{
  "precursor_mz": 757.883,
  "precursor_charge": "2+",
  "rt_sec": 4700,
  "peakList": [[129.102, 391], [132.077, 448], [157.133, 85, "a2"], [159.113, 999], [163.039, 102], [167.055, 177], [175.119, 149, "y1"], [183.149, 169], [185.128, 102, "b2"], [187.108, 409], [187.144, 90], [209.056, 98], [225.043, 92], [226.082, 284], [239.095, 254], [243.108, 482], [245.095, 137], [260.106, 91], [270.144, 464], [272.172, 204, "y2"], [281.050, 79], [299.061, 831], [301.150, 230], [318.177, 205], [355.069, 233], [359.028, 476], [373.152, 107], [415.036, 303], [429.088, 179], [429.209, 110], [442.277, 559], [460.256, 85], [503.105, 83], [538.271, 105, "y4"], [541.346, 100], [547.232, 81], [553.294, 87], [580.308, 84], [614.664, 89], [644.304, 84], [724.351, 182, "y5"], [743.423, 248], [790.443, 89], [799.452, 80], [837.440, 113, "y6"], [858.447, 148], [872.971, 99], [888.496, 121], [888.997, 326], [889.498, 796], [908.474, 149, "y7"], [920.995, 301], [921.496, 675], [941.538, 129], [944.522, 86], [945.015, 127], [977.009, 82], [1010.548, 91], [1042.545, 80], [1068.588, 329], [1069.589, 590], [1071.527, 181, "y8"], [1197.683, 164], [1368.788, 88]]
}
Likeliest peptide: ALMQYAIWHEPR
ID confidence: 90%
Modifications: none
Formula: C70H103N19O17S
Calculated mass: 1513.7500 Da
Cleavages seen: 8 of 11
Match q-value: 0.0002
Protein match: Squalene synthase (A0A0F7SE98)
Position in protein: 19-30
Order taken from the database: A1-L2, M3-Q4, H9-E10
Probable co-eluting peptide: SVNQPM[Oxidation]QTGIKPIDAMVPIGR/3 at m/z 756.73, with b2 187.11, b3 301.15, b4 429.21, y4 442.28, y5 541.35, y7 743.42, y8 858.45, y10 1068.59

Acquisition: Species: Phaffia rhodozyma. Sample conditions: strain: CBS 6938; material: cells; time: 12 h culture; extract: K-ε-GG ubiquitin remnant peptide enrichment. Protein cleavage by trypsin. Instrument = Q Exactive HF-X; fragmentation = HCD.